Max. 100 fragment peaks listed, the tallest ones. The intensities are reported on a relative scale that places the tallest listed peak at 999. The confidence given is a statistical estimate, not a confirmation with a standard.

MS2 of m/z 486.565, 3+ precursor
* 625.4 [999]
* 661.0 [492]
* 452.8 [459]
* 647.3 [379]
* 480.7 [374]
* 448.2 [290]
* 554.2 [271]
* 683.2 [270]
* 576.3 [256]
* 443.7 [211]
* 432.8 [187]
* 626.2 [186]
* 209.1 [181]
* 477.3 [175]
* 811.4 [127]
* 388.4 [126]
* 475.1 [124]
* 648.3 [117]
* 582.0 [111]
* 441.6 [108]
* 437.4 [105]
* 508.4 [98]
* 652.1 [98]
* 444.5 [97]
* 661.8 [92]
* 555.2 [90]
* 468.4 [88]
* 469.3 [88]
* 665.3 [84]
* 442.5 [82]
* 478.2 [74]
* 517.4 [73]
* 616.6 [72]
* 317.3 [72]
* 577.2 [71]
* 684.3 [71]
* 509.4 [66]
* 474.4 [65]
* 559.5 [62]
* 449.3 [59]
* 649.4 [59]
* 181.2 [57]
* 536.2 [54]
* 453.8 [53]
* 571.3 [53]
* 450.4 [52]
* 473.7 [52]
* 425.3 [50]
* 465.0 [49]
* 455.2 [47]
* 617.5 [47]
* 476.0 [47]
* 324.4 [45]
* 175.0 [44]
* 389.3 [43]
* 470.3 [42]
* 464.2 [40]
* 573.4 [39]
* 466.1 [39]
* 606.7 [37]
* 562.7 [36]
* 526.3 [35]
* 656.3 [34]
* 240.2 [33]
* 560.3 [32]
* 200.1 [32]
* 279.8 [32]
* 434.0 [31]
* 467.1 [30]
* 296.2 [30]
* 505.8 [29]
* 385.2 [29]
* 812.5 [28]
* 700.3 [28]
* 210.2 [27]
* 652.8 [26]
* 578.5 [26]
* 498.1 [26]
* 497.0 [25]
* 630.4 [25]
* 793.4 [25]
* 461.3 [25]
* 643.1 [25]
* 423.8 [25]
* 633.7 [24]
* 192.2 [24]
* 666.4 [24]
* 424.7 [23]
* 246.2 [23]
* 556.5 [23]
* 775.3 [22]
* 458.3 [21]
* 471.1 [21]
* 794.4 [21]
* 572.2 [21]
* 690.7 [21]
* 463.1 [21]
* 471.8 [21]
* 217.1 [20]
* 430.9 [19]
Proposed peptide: HASEEEKAQMAAR - secure, 99%
Modifications: none
Calculated monoisotopic mass: 1456.6729 Da
Neutral mass: 1456.673 Da
Ions assigned: 175.0 y1, 246.2 y2, 317.3 y3, 448.2 y4, 576.3 y5, 647.3 y6, 775.3 y7, 452.8 y8²⁺, 582.0 y10²⁺, 625.4 y11²⁺, 661.0 y12²⁺, 209.1 b2, 296.2 b3, 554.2 b5, 683.2 b6, 811.4 b7, 441.6 b8²⁺, 443.7 y8-H2O²⁺, 508.4 y9-H2O²⁺, 665.3 b6-H2O, 432.8 b8-H2O²⁺, 388.4 y7²⁺ or y10³⁺, 480.7 parent-H2O³⁺, 449.3 y4 isotope, 555.2 b5 isotope, 577.2 y5 isotope, 648.3 y6 isotope, 666.4 b6-H2O isotope, 684.3 b6 isotope, 812.5 b7 isotope

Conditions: Taxon: Magallana gigas. Sample details: material: gill mitochondria; extract: phosphoprotein-enriched mitochondrial proteins. Proteolysis: trypsin. The fragment scans are low resolution (about ±0.5 m/z).